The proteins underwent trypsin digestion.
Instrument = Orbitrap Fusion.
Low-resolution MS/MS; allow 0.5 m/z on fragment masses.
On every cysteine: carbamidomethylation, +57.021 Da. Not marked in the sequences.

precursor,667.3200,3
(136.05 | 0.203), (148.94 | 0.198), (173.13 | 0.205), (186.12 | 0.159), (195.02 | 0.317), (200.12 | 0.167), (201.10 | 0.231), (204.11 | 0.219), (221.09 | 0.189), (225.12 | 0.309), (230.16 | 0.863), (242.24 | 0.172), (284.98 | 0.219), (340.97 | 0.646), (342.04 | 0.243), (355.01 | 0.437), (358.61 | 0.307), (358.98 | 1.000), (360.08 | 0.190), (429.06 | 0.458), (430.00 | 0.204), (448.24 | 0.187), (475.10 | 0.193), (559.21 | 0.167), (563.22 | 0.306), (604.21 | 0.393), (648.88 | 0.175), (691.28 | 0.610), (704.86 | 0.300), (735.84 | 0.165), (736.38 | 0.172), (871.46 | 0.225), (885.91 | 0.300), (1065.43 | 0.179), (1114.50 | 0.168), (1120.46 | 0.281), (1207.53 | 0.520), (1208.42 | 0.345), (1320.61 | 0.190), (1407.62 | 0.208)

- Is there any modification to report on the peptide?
  Modifications to report: none.

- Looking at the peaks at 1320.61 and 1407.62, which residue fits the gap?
  The spacing of 87.01 matches serine (S), whose residue mass is 87.03.

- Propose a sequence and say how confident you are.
  #1 TQYSLSLSSDQVKDEDGK (very high)

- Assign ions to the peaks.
  Y immonium 136.05, y2-H2O 186.12, y2 204.11, b2 230.16, y4 448.24, y5 563.22, y11²⁺ 604.21, y6 691.28, y16²⁺ 885.91, b10-NH3 1065.43, y10 1120.46, y11 1207.53, y11 isotope 1208.42, y12 1320.61, y13 1407.62

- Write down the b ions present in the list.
  b2.

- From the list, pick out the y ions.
  y2, y4, y5, y6, y10, y11, y12, y13 and y16.

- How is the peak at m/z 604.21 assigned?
  m/z 604.21 is y11²⁺: the last 11 residues (SSDQVKDEDGK), charge 2+.

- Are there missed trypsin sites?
  The number of missed sites is 1: after K13.